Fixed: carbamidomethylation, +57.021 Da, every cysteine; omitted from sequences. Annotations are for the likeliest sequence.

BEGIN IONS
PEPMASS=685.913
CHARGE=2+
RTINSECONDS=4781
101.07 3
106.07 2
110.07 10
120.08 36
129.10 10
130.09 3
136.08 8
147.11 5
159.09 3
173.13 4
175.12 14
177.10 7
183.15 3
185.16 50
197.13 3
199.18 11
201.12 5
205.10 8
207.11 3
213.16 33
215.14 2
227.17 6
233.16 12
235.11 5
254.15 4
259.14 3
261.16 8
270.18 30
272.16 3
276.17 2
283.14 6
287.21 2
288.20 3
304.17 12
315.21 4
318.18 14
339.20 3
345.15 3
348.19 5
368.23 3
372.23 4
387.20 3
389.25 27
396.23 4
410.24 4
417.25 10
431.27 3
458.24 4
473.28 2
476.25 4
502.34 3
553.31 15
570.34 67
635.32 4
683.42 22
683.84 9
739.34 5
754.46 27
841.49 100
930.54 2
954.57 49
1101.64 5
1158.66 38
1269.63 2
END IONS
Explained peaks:
y1 +R: 175.12
y2 +I: 288.20
y4 +AN: 473.28
y5 +P: 570.34
y6 +I: 683.42
y7 +A: 754.46
y8 +S: 841.49
y9 +I: 954.57
y10 +F: 1101.64
y11 +G: 1158.66
b2 +LV: 213.16
b3 +G: 270.18
b4 +F: 417.25
y5-NH3: 553.31
a2: 185.16
a4: 389.25
int. IS-CO: 173.13
int. GF-CO: 177.10
int. IS: 201.12
int. GF: 205.10
int. FI-CO: 233.16
int. ISA-H2O: 254.15
int. FI: 261.16
int. ISA: 272.16
int. PAN: 283.14
int. VGF: 304.17
int. GFI: 318.18
int. FIS: 348.19
int. IPAN: 396.23
Imm-F: 120.08
Likeliest peptide: LVGFISAIPANIR
Reliability: 99%
PTMs: none
Bonds covered: 10 of 12
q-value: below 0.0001
Organism: Homo sapiens
Observed mass: 1369.811 Da
Order not fixed by the main ion series: L1-V2, A10-N11

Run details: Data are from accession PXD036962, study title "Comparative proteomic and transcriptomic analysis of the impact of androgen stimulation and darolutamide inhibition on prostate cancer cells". organism=Homo sapiens. Experimental condition: strain: VCaP; material: prostate cancer cell line. Protease for the digest: trypsin. Instrument and fragmentation method: Q Exactive Plus, HCD.